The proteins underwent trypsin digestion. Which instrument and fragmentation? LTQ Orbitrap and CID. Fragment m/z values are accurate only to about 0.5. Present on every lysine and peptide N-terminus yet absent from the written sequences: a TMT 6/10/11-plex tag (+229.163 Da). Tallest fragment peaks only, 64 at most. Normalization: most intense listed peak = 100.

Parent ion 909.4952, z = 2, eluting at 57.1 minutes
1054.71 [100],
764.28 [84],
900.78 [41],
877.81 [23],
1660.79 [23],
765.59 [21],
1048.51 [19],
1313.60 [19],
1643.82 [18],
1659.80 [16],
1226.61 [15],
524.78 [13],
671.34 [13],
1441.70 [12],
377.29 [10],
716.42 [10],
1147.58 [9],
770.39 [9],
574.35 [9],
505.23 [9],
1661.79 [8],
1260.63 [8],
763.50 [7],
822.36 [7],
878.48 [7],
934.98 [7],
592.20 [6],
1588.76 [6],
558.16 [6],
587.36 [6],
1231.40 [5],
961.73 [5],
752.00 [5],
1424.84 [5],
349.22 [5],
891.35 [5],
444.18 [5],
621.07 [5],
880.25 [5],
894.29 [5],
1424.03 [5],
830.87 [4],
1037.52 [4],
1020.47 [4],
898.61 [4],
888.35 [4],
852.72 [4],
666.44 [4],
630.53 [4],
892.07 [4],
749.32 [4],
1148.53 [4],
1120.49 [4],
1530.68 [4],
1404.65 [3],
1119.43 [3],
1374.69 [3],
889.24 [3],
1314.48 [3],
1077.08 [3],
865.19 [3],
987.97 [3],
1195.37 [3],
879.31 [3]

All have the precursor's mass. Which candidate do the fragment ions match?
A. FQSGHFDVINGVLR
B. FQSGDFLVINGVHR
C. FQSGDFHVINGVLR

Answer: C

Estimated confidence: 0.99
Peak assignments: 349.22 = a1, 377.29 = b1, 444.18 = y4, 505.23 = b2, 524.78 = b7²⁺, 558.16 = y5, 574.35 = b3-H2O or b8²⁺, 592.20 = b3, 671.34 = y6, 716.42 = b11²⁺, 764.28 = b5, 770.39 = y7, 894.29 = b6-NH3, 900.78 = p-H2O²⁺, 1020.47 = a7, 1037.52 = y9-NH3, 1048.51 = b7, 1054.71 = y9, 1147.58 = b8, 1148.53 = b8 13C, 1226.61 = y11, 1260.63 = b9, 1313.60 = y12, 1314.48 = y12 13C, 1374.69 = b10, 1441.70 = y13, 1530.68 = b12, 1643.82 = b13